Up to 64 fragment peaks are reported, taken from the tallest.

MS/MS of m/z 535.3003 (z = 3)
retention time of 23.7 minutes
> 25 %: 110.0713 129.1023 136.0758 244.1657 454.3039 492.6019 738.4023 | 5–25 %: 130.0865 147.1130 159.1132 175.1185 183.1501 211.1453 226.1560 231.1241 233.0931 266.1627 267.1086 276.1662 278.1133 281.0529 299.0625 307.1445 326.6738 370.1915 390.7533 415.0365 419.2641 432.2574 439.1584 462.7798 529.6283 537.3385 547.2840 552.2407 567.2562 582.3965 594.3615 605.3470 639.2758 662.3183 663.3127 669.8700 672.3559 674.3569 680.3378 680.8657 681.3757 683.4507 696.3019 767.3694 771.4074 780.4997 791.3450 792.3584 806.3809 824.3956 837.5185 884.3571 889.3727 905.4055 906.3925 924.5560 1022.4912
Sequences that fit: {"KHEDGLSGPTKPLPK": "99%"}
PTMs: none
Elemental formula: C71H118N20O22
Monoisotopic mass: 1602.8730 Da
Precursor error: +3.8 ppm
Share of listed intensity explained: 64%
Cleavages seen: 12 of 14
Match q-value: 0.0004
From protein: Sarcosine dehydrogenase, mitochondrial isoform X1 (sardh, A0AC58GJ37)
Protein positions: 48-62
Species: Danio rerio
Matched peaks: imm(H) (110.0713), y1-18 (129.1023), y1-17 (130.0865), y1 (147.1130), int PL-28 (183.1501), int PL (211.1453), y2-18 (226.1560), y2 (244.1657), b2 (266.1627), int HE (267.1086), y7^2 (390.7533), y8^2 (419.2641), int HEDG (439.1584), y4 (454.3039), y9^2 (462.7798), y14^3 (492.6019), prec-17^3 (529.6283), int PTKPL (537.3385), b5 (567.2562), y5 (582.3965), y12^2 (605.3470), b6-17 (663.3127), y13^2 (669.8700), b13-17^2 (672.3559), b6 (680.3378), b13^2 (680.8657), y6 (683.4507), y14^2 (738.4023), b7 (767.3694), y7 (780.4997), b8-18 (806.3809), b8 (824.3956), y8 (837.5185), y9 (924.5560), b10 (1022.4912)

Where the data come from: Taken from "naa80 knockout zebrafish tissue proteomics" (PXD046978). Organism(s): Danio rerio. The sample: material: gut; genotype: wild type. The proteins had been digested by trypsin. Precursors were fragmented using HCD; instrument: Orbitrap Exploris 480.